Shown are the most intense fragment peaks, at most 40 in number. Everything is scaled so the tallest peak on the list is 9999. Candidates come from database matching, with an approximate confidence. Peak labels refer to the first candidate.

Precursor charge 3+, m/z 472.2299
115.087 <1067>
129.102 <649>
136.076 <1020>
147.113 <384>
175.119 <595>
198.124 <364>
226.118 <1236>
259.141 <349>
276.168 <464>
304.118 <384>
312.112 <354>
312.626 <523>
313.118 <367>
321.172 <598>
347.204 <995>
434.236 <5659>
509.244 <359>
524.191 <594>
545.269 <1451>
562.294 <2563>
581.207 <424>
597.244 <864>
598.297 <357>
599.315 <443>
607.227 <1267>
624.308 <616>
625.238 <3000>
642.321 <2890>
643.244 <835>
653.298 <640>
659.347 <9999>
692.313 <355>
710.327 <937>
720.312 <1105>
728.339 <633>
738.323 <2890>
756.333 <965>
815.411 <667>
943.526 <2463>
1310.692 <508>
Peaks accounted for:
| m/z | ion |
|---|---|
| 175.119 | y1 +R |
| 276.168 | y2 +T |
| 347.204 | y3 +A |
| 434.236 | y4 +S |
| 562.294 | y5 +Q |
| 659.347 | y6 +P |
| 756.333 | b6 |
| 259.141 | y2-NH3 |
| 545.269 | y5-NH3 |
| 642.321 | y6-NH3 |
| 321.172 | y6-H2O²⁺ |
| 524.191 | b4-H2O |
| 625.238 | b5-H2O |
| 738.323 | b6-H2O |
| 728.339 | a6 |
| 198.124 | internal PQ-CO |
| 226.118 | internal PQ |
| 312.112 | internal C[Propionamide]H |
ID: ETC[Propionamide]HTLPQSATR
Probability: 70%

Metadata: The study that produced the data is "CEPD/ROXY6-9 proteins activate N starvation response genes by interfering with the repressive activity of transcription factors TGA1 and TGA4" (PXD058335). The sample was taken from Arabidopsis thaliana. Sample conditions: strain: Col-0; material: root; treatment: biotin 150 µM, 1 h; extract: streptavidin pull-down of biotinylated proteins. The digestion used trypsin. Recorded on Q Exactive HF. Charge deconvolution was applied to those fragments whose charge was readable.